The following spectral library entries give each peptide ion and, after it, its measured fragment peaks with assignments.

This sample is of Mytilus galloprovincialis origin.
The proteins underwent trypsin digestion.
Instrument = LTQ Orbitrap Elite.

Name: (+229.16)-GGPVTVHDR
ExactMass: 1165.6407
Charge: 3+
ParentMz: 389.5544
Mz: [110.071, 158.092, 166.062, 173.128, 173.150, 175.119, 186.153, 188.160, 230.170, 237.134, 247.197, 248.180, 253.093, 253.242, 255.249, 255.261, 261.269, 270.120, 273.119, 273.176, 287.192, 290.146, 315.260, 316.218, 338.182, 343.210, 343.254, 344.213, 345.197, 346.175, 349.161, 349.305, 367.173, 376.275, 402.219, 410.178, 414.201, 420.231, 427.205, 433.297, 441.266, 458.282, 487.307, 509.246, 512.339, 526.272, 530.203, 540.334, 548.323, 560.266, 583.296, 597.354, 609.309, 610.292, 613.384, 619.362, 620.362, 623.370, 627.320, 641.381, 726.388, 777.488, 829.579, 883.315]
relInt: [29, 3, 2, 4, 2, 23, 2, 6, 51, 3, 5, 1, 7, 38, 3, 40, 46, 2, 2, 1, 5, 10, 1, 9, 2, 4, 2, 100, 5, 5, 1, 1, 2, 9, 1, 10, 7, 3, 22, 15, 6, 6, 2, 2, 20, 13, 2, 15, 8, 1, 2, 3, 2, 2, 3, 10, 28, 19, 18, 6, 4, 12, 1, 1]
label: ["Imm-H", "y(1)-NH3", null, null, null, "y(1)", null, null, "intact tag", "internal-VH", null, null, "internal-HD", null, null, null, null, null, "y(2)-NH3", null, "b(1)", "y(2)", null, "a(2)", "internal-TVH", null, null, "b(2)", null, null, null, null, null, null, null, "y(3)-NH3", null, null, "y(3)", null, "b(3)", null, null, "y(4)-NH3", "a(4)", "y(4)", null, "b(4)", null, null, null, null, "y(5)-H2O", "y(5)-NH3", "a(5)", null, null, "b(5)-H2O", "y(5)", "b(5)", "y(6)", null, null, null]
Match confidence: 99%

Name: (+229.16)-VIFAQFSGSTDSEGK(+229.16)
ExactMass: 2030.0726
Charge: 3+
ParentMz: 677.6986
Mz: [101.071, 102.055, 110.071, 120.081, 136.076, 145.061, 158.093, 171.076, 175.119, 188.159, 230.170, 248.180, 253.242, 255.249, 257.255, 261.269, 263.276, 286.102, 298.098, 301.244, 304.113, 317.176, 329.239, 334.371, 354.613, 355.219, 376.275, 414.330, 433.296, 442.323, 488.371, 548.583, 558.610, 562.341, 566.726, 586.113, 589.392, 598.413, 608.455, 649.372, 660.428, 680.888, 690.399, 727.454, 746.387, 750.844, 760.493, 764.399, 788.488, 798.491, 865.442, 891.549, 926.549, 935.552, 992.496, 1001.823, 1035.350, 1096.535, 1141.365, 1441.704, 1506.970, 1591.353, 1791.621, 1924.071]
relInt: [13, 7, 24, 100, 10, 7, 6, 7, 6, 7, 76, 6, 90, 8, 88, 90, 8, 5, 6, 10, 5, 8, 26, 5, 5, 5, 32, 7, 61, 58, 6, 7, 5, 18, 6, 5, 78, 14, 5, 38, 88, 6, 14, 17, 10, 6, 15, 24, 72, 17, 8, 6, 12, 6, 14, 7, 7, 7, 6, 8, 7, 8, 10, 10]
label: ["Imm-Q", "Imm-E", null, "Imm-F", null, "internal-SG", null, null, null, null, "intact tag", null, null, null, null, null, null, "internal-STD-H2O", null, "a(1)", "internal-STD", null, "b(1)", null, null, null, "y(1)", "a(2)", "y(2)", "b(2)", null, null, null, "y(3)", null, null, "b(3)", null, null, "y(4)", "b(4)", null, null, null, "y(5)-H2O", null, "a(5)", "y(5)", "b(5)", null, "y(6)", null, null, "b(6)", null, null, null, "y(9)", null, null, null, null, null, null]
Match confidence: 99%

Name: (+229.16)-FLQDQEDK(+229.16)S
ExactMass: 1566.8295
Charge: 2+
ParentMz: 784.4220
Mz: [166.349, 173.151, 175.120, 186.154, 188.160, 230.171, 230.314, 237.667, 251.248, 255.250, 257.255, 261.269, 304.164, 349.244, 376.278, 377.240, 383.392, 394.773, 424.309, 433.207, 441.424, 442.848, 444.567, 447.174, 462.331, 463.309, 469.062, 490.324, 496.493, 500.189, 578.337, 618.384, 620.302, 650.685, 707.383, 733.410, 749.385, 797.161, 799.490, 817.427, 818.414, 819.353, 835.441, 856.378, 861.470, 928.639, 950.465, 960.431, 968.966, 990.517, 1078.522, 1105.541, 1123.562, 1151.767, 1159.550, 1191.599, 1204.972, 1308.679, 1333.890, 1338.677, 1393.690, 1409.735, 1410.727, 1413.721]
relInt: [3, 4, 3, 4, 8, 59, 3, 3, 53, 4, 73, 100, 3, 13, 3, 27, 3, 3, 3, 3, 3, 3, 3, 3, 5, 23, 3, 16, 3, 3, 7, 10, 3, 5, 5, 34, 4, 3, 3, 3, 5, 4, 11, 3, 5, 3, 15, 4, 4, 6, 8, 24, 6, 5, 4, 12, 4, 4, 4, 5, 10, 16, 54, 11]
label: [null, null, null, null, null, "intact tag", null, null, null, null, null, null, null, "a(1)", null, "b(1)", null, null, null, null, null, null, null, null, "a(2)", "y(2)", null, "b(2)", null, null, "y(3)", "b(3)", null, null, "y(4)", "b(4)", null, null, null, "y(5)-H2O", "y(5)-NH3", null, "y(5)", null, "b(5)", null, "y(6)", null, null, "b(6)", "y(7)", "b(7)", null, null, null, "y(8)", null, null, null, null, null, null, null, null]
Match confidence: 99%

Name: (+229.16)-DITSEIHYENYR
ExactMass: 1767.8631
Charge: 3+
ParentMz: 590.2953
Mz: [102.055, 110.071, 136.076, 150.041, 153.560, 156.220, 170.438, 175.119, 218.399, 222.288, 230.170, 251.247, 252.012, 255.261, 257.255, 259.275, 261.800, 270.242, 314.408, 315.093, 316.775, 327.431, 376.276, 420.460, 426.881, 471.750, 559.328, 560.973, 581.266, 609.620, 610.273, 628.353, 646.360, 680.397, 744.331, 747.406, 774.394, 775.402, 812.955, 824.590, 839.460, 881.385, 888.483, 995.559, 996.243, 1048.868, 1059.955, 1088.651, 1111.491, 1134.414, 1168.440, 1191.002, 1204.873, 1216.218, 1262.939, 1271.082, 1341.256, 1401.309, 1432.868, 1448.862, 1489.077, 1492.122, 1553.476, 1593.694]
relInt: [19, 100, 26, 9, 9, 10, 10, 21, 9, 10, 20, 34, 10, 26, 33, 43, 9, 9, 10, 9, 11, 9, 18, 10, 14, 11, 25, 12, 28, 12, 13, 16, 13, 13, 74, 30, 13, 63, 14, 14, 12, 22, 23, 14, 14, 14, 15, 15, 14, 12, 14, 14, 15, 18, 16, 18, 16, 16, 15, 15, 15, 20, 17, 16]
label: ["Imm-E", "Imm-H", "Imm-Y", null, null, null, null, "y(1)", null, null, "intact tag", null, null, null, null, null, null, null, null, null, null, null, null, null, null, null, "b(3)", null, "y(4)", null, null, "b(4)-H2O", "b(4)", null, "y(5)", "a(5)", null, "b(5)", null, null, null, "y(6)", "b(6)", null, null, null, null, null, null, null, null, null, null, null, null, null, null, null, null, null, null, null, null, null]
Match confidence: 99%

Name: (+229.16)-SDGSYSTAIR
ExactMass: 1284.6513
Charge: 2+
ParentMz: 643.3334
Mz: [110.071, 136.076, 158.093, 166.190, 175.119, 188.160, 225.809, 230.170, 251.248, 255.261, 257.255, 259.262, 259.275, 261.269, 271.178, 282.858, 289.209, 338.184, 339.673, 359.215, 367.521, 400.144, 402.653, 432.231, 477.477, 489.254, 506.282, 548.289, 576.282, 632.959, 739.346, 754.956, 774.940, 783.380, 786.069, 787.622, 787.714, 808.368, 826.379, 854.435, 879.075, 909.416, 927.424, 969.466, 978.339, 978.442, 980.451, 985.250, 998.458, 1036.223, 1056.493, 1066.056, 1076.901, 1096.101, 1109.483, 1110.516, 1118.837, 1127.531, 1128.531, 1131.541, 1205.233, 1265.940, 1271.952, 1293.771]
relInt: [7, 20, 11, 5, 36, 5, 4, 35, 65, 89, 84, 10, 38, 65, 5, 6, 5, 7, 6, 5, 5, 5, 5, 16, 6, 5, 9, 5, 24, 5, 16, 5, 6, 5, 6, 9, 6, 14, 15, 52, 6, 24, 21, 11, 6, 6, 9, 6, 17, 6, 10, 9, 6, 6, 7, 14, 7, 21, 100, 21, 7, 7, 7, 7]
label: [null, "Imm-Y", "y(1)-NH3", null, "y(1)", null, null, "intact tag", null, null, null, null, null, null, "y(2)-NH3", null, "a(1)", null, null, null, null, null, null, "b(2)", null, "b(3)", null, "a(4)", "b(4)", null, "b(5)", null, null, null, null, null, null, "b(6)-H2O", "b(6)", "y(8)", null, "b(7)-H2O", "b(7)", "y(9)", null, null, "b(8)-H2O", null, "b(8)", null, null, null, null, null, null, null, null, null, null, null, null, null, null, null]
Match confidence: 99%